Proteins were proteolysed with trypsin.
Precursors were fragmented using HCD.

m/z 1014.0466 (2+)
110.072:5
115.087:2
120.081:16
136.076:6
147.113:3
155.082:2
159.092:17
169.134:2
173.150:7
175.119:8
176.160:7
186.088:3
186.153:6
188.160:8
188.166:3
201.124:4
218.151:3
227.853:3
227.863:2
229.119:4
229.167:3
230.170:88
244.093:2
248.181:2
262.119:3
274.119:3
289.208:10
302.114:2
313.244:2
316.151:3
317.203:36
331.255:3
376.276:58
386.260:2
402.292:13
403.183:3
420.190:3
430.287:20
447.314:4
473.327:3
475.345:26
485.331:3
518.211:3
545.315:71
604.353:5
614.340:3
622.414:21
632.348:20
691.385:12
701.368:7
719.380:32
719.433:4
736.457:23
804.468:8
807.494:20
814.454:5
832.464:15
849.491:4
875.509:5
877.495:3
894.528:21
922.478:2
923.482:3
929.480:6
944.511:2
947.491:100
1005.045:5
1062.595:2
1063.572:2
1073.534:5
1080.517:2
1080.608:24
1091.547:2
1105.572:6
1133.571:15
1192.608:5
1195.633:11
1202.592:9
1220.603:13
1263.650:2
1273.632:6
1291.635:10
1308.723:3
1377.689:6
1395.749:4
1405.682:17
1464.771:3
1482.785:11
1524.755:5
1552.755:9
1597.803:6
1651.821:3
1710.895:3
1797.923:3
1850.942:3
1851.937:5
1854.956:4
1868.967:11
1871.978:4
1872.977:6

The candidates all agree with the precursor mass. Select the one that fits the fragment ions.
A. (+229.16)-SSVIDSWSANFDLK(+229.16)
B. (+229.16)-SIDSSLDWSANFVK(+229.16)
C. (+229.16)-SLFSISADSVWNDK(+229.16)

B; (+229.16)-SIDSSLDWSANFVK(+229.16). Compare the matched b and y ions: 5 for A, 26 for B and 6 for C.

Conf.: high, 99%
Ions assigned: 947.49 (b7); 230.17 (tag ion); 545.32 (b3); 376.28 (y1); 317.20 (b1); 719.38 (b5); 475.35 (y2); 1080.61 (y7); 736.46 (y4); 622.41 (y3); 894.53 (y6); 430.29 (b2); 632.35 (b4); 807.49 (y5); 159.09 (immonium W); 1405.68 (b11); 120.08 (immonium F); 1133.57 (b8); 832.46 (b6); 402.29 (a2); 1220.60 (b9); 691.39 (a5); 1482.79 (y11); 1195.63 (y8); 289.21 (a1); 1291.64 (b10); 1552.76 (b12); 1202.59 (b9-H2O); 804.47 (a6); 701.37 (b5-H2O); 1105.57 (a8); 1273.63 (b10-H2O); 929.48 (b7-H2O); 1597.80 (y12); 1377.69 (a11); 1192.61 (a9); 1005.05 (parent-H2O 2+); 604.35 (a4); 1524.76 (a12); 814.45 (b6-H2O); 229.12 (int ID); 1395.75 (y10); 719.43 (y4-NH3); 201.12 (int SL); 1651.82 (b13); 1308.72 (y9); 274.12 (int WS); 262.12 (int NF); 420.19 (int SANF); 403.18 (int IDSS); 316.15 (int IDS); 614.34 (b4-H2O); 186.09 (int AN); 1464.77 (y11-H2O); 877.50 (y6-NH3); 1710.90 (y13); 1263.65 (a10); 1062.60 (y7-H2O); 1063.57 (y7-NH3); 302.11 (int DW)